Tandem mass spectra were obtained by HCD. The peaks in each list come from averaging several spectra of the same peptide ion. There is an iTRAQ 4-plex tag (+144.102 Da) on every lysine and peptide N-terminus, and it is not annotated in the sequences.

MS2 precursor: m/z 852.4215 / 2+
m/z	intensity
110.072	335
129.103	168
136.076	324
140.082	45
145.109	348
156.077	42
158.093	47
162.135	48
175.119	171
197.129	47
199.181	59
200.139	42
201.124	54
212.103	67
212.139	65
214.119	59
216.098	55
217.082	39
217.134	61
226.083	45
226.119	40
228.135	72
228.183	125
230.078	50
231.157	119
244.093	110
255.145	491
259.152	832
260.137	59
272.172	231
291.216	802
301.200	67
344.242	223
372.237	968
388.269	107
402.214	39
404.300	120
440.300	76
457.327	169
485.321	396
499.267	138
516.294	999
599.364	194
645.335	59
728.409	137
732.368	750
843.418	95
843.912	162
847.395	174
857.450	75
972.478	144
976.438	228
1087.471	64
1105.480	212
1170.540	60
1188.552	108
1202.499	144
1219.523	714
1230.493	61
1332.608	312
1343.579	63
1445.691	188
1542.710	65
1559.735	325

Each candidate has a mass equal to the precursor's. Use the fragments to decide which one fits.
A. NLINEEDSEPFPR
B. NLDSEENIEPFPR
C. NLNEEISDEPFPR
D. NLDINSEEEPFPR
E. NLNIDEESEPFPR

Candidate A. The matched b and y ions number 19 for A, 9 for B, 11 for C, 9 for D and 14 for E.

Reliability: 99%
Interpreted peaks:
  145.109 cleaved tag
  158.093 y1-NH3
  175.119 y1
  200.139 internal IN-CO
  216.098 internal NE-CO
  217.082 internal SE
  226.083 internal NE-H2O
  228.135 internal IN
  231.157 a1
  244.093 internal NE
  255.145 y2-NH3
  259.152 b1
  272.172 y2
  344.242 a2
  372.237 b2
  402.214 y3-NH3
  457.327 a3
  485.321 b3
  499.267 y4-NH3
  516.294 y4
  599.364 b4
  645.335 y5
  728.409 b5
  732.368 y6
  843.418 prec-H2O^2+
  843.912 prec-NH3^2+
  847.395 y7
  857.450 b6
  972.478 b7
  976.438 y8
  1087.471 y9-H2O
  1105.480 y9
  1170.540 b9-H2O
  1188.552 b9
  1202.499 y10-NH3
  1219.523 y10
  1332.608 y11
  1445.691 y12